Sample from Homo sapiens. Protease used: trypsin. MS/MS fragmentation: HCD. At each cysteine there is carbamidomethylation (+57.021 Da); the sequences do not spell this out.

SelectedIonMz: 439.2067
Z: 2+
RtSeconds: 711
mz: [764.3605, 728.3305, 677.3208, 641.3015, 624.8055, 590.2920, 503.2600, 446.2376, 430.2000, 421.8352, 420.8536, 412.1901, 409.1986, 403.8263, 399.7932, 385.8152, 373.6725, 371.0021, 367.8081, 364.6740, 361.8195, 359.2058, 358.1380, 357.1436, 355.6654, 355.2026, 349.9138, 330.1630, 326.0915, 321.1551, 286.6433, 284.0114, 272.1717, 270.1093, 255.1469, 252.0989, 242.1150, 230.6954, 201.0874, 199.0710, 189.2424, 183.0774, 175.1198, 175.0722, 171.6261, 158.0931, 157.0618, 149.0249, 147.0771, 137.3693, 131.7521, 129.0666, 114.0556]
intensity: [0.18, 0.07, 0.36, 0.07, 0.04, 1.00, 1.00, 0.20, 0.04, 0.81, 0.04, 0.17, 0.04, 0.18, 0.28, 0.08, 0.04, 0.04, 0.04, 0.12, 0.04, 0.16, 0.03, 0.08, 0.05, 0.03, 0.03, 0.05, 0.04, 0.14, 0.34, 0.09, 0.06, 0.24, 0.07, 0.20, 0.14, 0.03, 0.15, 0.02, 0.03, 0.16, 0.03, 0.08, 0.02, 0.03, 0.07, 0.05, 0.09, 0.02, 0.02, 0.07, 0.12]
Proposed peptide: [Acetyl]-ASSSGSSPR - 99%
Modifications: acetylation on the N-terminus | Calculated monoisotopic mass: 876.3937 Da | Error: +5.8 ppm | Matched intensity: 60% | Protein match: TNF receptor-associated factor 1 (TRAF1, Q13077) | Measured neutral mass: 876.399 Da
Annotated peaks:
* 590.2920 = y6
* 503.2600 = y5
* 677.3208 = y7
* 286.6433 = y6-H2O^2
* 270.1093 = b3-H2O
* 446.2376 = y4
* 764.3605 = y8
* 359.2058 = y3
* 183.0774 = b2-H2O
* 201.0874 = b2
* 114.0556 = b1
* 147.0771 = internal-SS-CO
* 175.0722 = internal-SS
* 357.1436 = b4-H2O
* 255.1469 = y2-NH3
* 157.0618 = internal-SS-H2O
* 272.1717 = y2
* 330.1630 = y7-H2O^2
* 430.2000 = parent-H2O^2
* 373.6725 = y8-H2O^2
* 175.1198 = y1
* 158.0931 = y1-NH3